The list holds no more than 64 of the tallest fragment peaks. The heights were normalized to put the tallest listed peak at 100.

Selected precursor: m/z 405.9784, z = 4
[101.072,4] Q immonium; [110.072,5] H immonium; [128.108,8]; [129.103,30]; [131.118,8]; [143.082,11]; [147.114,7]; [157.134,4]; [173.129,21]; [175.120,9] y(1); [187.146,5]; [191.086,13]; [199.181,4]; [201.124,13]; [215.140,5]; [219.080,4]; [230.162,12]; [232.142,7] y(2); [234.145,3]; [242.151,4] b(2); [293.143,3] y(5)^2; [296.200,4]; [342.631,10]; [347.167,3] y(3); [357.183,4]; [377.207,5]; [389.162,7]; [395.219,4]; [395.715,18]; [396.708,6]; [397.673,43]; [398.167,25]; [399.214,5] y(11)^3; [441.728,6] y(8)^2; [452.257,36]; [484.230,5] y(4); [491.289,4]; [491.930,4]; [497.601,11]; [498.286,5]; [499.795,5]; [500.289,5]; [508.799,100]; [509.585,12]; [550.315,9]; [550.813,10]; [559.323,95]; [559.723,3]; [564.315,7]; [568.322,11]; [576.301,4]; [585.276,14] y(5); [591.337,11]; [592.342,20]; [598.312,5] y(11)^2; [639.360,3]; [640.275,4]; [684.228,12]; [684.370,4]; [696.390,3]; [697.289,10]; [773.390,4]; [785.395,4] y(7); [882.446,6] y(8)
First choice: LQALKGQPTVTHDGR (probable)
Theoretical neutral mass: 1619.8744 Da; Explained intensity: 11%; Bonds covered: 9 of 14; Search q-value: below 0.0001; Neutral mass: 1619.884 Da; Order not fixed by the main ion series: L1-Q2, A3-L4, K5-Q7, T9-V10

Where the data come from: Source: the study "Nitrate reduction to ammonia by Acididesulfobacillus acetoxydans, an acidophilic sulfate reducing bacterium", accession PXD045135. The sample comes from Acididesulfobacillus acetoxydans. Sample conditions: strain: DSM 29876; material: cells; medium: anoxic basal medium with glycerol and yeast extract; time: mid-exponential phase; treatment: nitrate as electron acceptor (20 mM nitrate). The protease used was trypsin. The instrument was Orbitrap Exploris 480, and the fragmentation method was HCD.